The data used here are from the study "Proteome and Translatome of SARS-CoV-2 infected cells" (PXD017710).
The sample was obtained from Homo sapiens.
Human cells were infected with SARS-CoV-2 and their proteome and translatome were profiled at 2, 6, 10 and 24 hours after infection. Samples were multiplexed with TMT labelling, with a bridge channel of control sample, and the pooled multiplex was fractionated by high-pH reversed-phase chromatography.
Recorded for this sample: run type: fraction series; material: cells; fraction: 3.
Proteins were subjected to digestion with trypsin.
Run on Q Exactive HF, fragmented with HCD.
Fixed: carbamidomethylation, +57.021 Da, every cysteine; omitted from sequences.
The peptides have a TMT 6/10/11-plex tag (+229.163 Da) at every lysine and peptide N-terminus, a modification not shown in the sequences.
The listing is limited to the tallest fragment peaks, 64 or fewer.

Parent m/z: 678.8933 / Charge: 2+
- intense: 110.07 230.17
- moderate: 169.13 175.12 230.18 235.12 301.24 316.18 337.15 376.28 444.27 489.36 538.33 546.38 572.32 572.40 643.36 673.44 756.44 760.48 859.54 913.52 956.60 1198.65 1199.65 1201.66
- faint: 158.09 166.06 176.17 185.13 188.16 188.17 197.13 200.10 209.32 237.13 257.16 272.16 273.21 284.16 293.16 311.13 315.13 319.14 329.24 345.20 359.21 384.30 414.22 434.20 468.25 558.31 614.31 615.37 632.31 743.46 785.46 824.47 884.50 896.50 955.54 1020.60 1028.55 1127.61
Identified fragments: 230.17 [cleaved tag] | 643.36 [b4] | 913.52 [y8] | 444.27 [b2] | 175.12 [y1] | 756.44 [b5] | 572.32 [b3] | 301.24 [a1] | 884.50 [b6] | 1028.55 [y9] | 158.09 [y1-NH3] | 329.24 [b1] | 615.37 [a4] | 785.46 [y7] | 955.54 [b7] | 896.50 [y8-NH3] | 257.16 [y2-NH3]
Best candidate: VDQAIQAQVR
Confidence: firm, 99%
PTMs: only the fixed ones
Share of listed intensity explained: 26%
Bond coverage: 8 of 9
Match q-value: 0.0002
From protein: Syntenin-2 (SDCBP2, Q9H190)
Location: 13-22